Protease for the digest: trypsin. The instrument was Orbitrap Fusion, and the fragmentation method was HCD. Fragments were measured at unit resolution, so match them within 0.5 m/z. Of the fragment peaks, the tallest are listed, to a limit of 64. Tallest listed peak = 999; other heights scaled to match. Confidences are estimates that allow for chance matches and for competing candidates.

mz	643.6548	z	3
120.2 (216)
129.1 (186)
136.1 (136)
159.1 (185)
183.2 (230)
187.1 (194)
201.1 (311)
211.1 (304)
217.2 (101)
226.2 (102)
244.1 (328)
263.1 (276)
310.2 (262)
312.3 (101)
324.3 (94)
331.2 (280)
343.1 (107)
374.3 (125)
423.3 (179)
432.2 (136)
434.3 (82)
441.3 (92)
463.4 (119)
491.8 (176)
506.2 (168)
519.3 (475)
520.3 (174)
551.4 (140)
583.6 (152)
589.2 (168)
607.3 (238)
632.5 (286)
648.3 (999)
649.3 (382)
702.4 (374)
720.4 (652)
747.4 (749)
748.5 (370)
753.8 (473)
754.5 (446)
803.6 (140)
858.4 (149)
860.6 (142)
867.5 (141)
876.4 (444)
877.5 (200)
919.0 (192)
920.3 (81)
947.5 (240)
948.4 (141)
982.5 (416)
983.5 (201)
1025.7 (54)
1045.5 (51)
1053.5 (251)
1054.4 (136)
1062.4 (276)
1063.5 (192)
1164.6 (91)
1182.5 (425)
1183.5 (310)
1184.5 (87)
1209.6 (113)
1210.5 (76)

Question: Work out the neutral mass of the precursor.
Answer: By the relation M = (m/z − 1.00728) × 3, M is 1927.943 Da.

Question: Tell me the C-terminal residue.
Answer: The residue is lysine (K).

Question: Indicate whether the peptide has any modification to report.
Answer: None to report.

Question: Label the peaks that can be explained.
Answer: 120.2 -> Imm-F; 129.1 -> y1-18; 136.1 -> Imm-Y; 226.2 -> b2-18 or y2-18; 244.1 -> y2 or b2; 331.2 -> y3; 343.1 -> b3; 374.3 -> y7(2+); 432.2 -> y4; 434.3 -> b7(2+); 491.8 -> b8(2+); 506.2 -> b4; 519.3 -> y5; 520.3 -> y5+i; 589.2 -> b5-18; 607.3 -> b5; 632.5 -> b11-18(2+); 648.3 -> y6; 649.3 -> y6+i; 702.4 -> b6-18; 720.4 -> b6; 747.4 -> y7; 748.5 -> y7+i; 858.4 -> y8-18; 867.5 -> b7; 876.4 -> y8; 877.5 -> y8+i; 947.5 -> y9; 948.4 -> y9+i; 982.5 -> b8; 983.5 -> b8+i; 1045.5 -> y10-17; 1053.5 -> b9; 1054.4 -> b9+i; 1062.4 -> y10; 1063.5 -> y10+i; 1182.5 -> b10; 1183.5 -> b10+i; 1209.6 -> y11; 1210.5 -> y11+i

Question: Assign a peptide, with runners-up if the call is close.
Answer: {"KDVYTIFDAEVESTSPK": "firm"}